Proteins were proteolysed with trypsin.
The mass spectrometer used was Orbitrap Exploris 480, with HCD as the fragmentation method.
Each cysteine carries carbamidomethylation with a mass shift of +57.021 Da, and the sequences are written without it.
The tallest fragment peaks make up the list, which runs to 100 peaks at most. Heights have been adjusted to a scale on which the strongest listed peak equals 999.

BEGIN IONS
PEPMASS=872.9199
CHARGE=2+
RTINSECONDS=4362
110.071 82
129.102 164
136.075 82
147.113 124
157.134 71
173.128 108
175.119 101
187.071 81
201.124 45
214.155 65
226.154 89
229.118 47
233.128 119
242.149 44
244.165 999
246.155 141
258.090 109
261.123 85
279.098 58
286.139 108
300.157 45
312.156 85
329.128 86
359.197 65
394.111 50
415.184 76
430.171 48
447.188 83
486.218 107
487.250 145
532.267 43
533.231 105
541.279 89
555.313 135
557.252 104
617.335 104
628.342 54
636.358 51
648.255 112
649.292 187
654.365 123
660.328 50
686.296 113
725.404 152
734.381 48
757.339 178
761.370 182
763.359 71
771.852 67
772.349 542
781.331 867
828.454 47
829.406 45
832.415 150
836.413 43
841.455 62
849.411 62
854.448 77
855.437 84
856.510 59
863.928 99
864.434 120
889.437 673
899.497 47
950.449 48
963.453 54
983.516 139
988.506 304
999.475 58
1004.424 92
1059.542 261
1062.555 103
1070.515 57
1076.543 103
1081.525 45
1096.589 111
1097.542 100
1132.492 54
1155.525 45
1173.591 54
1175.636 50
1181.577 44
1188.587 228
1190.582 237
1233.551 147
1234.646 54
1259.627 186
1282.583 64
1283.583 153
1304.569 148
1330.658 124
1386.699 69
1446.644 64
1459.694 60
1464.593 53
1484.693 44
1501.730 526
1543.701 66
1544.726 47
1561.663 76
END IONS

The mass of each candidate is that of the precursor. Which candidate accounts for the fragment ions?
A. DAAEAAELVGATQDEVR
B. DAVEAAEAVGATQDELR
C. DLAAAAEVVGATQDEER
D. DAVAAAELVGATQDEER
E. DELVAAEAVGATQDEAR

It's B: DAVEAAEAVGATQDELR.

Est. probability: 99%
Assignments: 175.12: y1; 187.07: b2; 286.14: b3; 300.16: int(AVE); 415.18: b4; 486.22: b5; 532.27: y4; 557.25: b6; 660.33: y5; 686.30: b7; 757.34: b8; 761.37: y6; 832.42: y7; 863.93: parent-H2O++; 864.43: parent-H2O++ isotope; 889.44: y8; 988.51: y9; 1059.54: y10; 1188.59: y11; 1259.63: y12; 1330.66: y13; 1459.69: y14
Probably mixed in: QIAYTVAYYSVPENK/2 at m/z 873.45, with 147.11: y1; 242.15: b2; 487.25: y4; 836.41: y7; 999.48: y8; 1070.52: y9